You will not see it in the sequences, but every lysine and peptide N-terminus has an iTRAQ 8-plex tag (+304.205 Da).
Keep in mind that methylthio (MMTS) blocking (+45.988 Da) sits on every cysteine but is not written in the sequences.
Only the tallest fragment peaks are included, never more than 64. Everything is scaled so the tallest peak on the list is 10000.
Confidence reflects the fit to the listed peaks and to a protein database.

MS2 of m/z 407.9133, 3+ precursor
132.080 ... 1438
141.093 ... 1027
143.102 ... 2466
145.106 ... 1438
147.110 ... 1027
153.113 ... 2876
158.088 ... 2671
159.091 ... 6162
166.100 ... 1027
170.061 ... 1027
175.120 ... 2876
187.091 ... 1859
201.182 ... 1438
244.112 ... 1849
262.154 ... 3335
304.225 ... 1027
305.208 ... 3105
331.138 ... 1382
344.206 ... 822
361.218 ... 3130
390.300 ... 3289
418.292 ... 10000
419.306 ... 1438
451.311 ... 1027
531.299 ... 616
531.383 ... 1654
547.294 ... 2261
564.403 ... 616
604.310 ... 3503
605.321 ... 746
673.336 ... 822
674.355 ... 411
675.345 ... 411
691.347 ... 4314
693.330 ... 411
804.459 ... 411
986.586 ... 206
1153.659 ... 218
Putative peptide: LISGWVSR
Assignment confidence: high, 99%
Next best: n/a
Mods: only the fixed ones | Formula: C49[13C]7H92N15[15N]O14 | Monoisotopic mass: 1220.7184 Da | Error: -0.3 ppm | Intensity explained: 62% | Backbone bonds with an ion: 7 of 7 | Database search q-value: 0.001 | Protein's organism: Homo sapiens | Neutral mass: 1220.718 Da
Peak annotations: y_1 175.120; y_2 262.154; y_3 361.218; y_4 547.294; y_5 604.310; y_6 691.347; b_1 418.292; b_2 531.383; y_6-H2O 673.336; a_1 390.300; internal SGW 331.138; imm W 159.091; tag ion 305.208

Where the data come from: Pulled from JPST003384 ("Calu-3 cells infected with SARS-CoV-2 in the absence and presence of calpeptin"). Sample from Homo sapiens. Recorded for this sample: strain: Calu-3; material: cells. Digestion: trypsin. Spectra from TripleTOF 5600.